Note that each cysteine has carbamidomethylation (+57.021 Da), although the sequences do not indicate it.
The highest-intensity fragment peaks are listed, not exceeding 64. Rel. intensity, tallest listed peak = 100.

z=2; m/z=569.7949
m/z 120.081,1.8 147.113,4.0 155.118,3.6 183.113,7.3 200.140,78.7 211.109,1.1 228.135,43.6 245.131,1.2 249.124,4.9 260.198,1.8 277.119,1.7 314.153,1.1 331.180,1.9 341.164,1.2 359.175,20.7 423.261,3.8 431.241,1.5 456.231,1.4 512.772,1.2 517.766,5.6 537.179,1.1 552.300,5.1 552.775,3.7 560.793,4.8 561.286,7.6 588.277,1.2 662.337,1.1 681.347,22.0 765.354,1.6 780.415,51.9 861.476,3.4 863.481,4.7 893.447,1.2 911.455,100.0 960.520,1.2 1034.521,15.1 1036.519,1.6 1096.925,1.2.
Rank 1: NLMVEEYLK
Confidence: secure
Alternatives: none found
Molecular formula: C51H83N11O16S; Calculated mass: 1137.5740 Da; Precursor mass error: +1.1 ppm; Matched intensity: 85%; Organism: Homo sapiens; Precursor neutral mass: 1137.575 Da; Residues whose order the peaks leave open: none
Fragment ions:
m/z 120.081,1.8(unassigned) 147.113,4.0(y1) 155.118,3.6(unassigned) 183.113,7.3(unassigned) 200.140,78.7(a2) 211.109,1.1(b2-NH3) 228.135,43.6(b2) 245.131,1.2(internal LM) 249.124,4.9(unassigned) 260.198,1.8(y2) 277.119,1.7(unassigned) 314.153,1.1(unassigned) 331.180,1.9(a3) 341.164,1.2(b3-H2O) 359.175,20.7(b3) 423.261,3.8(y3) 431.241,1.5(unassigned) 456.231,1.4(y7^2) 512.772,1.2(y8^2) 517.766,5.6(unassigned) 537.179,1.1(unassigned) 552.300,5.1(y4) 552.775,3.7(unassigned) 560.793,4.8(p-H2O^2) 561.286,7.6(p-NH3^2) 588.277,1.2(unassigned) 662.337,1.1(unassigned) 681.347,22.0(y5) 765.354,1.6(unassigned) 780.415,51.9(y6) 861.476,3.4(unassigned) 863.481,4.7(unassigned) 893.447,1.2(y7-H2O) 911.455,100.0(y7) 960.520,1.2(unassigned) 1034.521,15.1(unassigned) 1036.519,1.6(unassigned) 1096.925,1.2(unassigned).

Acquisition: Sample organism: Homo sapiens. The experiment used HCD for fragmentation.